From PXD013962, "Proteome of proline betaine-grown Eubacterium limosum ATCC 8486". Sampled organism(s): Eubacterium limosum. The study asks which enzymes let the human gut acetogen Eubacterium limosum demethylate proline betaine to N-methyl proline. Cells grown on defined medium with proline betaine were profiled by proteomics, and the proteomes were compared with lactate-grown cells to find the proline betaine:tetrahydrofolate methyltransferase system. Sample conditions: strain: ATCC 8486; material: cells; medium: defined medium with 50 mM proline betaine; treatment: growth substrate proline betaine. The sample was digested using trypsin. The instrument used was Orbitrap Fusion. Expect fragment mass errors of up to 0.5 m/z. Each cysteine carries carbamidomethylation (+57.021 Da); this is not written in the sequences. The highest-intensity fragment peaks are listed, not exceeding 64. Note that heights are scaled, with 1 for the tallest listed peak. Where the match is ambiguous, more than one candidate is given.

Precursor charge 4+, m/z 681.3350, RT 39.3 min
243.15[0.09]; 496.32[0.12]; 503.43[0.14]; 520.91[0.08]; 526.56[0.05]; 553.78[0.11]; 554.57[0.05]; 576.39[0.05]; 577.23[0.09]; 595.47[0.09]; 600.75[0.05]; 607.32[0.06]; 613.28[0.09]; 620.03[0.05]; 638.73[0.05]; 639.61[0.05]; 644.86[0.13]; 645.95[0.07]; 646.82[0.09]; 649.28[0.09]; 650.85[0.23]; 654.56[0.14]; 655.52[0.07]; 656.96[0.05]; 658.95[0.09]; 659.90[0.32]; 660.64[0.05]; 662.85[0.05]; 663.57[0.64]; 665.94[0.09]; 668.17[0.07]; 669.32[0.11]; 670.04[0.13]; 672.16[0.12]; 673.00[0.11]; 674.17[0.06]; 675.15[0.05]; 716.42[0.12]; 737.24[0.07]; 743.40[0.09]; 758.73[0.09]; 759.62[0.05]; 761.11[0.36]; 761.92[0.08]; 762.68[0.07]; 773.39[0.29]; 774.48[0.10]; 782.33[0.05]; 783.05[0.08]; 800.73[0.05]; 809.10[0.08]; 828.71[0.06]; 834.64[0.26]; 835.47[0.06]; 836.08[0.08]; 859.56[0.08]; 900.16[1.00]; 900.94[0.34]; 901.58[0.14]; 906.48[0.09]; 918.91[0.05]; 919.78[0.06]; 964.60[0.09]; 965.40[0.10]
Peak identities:
mz,ion
496.32,y(4)
716.42,y(6)
773.39,y(7)
758.73,y(13)^2+
809.10,y(14)^2+
859.56,y(15)^2+
906.48,b(9)
669.32,b(13)^2+
900.16,y(16)-18^2+
243.15,b(2)-18
595.47,b(12)-18^2+
659.90,b(13)-18^2+
774.48,y(7) isotope
Best candidate: LFAAETAMAVTTECVQLLGGYGYTR
Chance of being right: 0.90
PTMs: only the fixed ones
Formula: C120H188N30O38S2
Mass error: -1.2 ppm
Cleavages seen: 8 of 24
Source protein: Acyl-CoA dehydrogenase (B2M23_01180, A0AAC9W1U1)
Protein positions: 321-345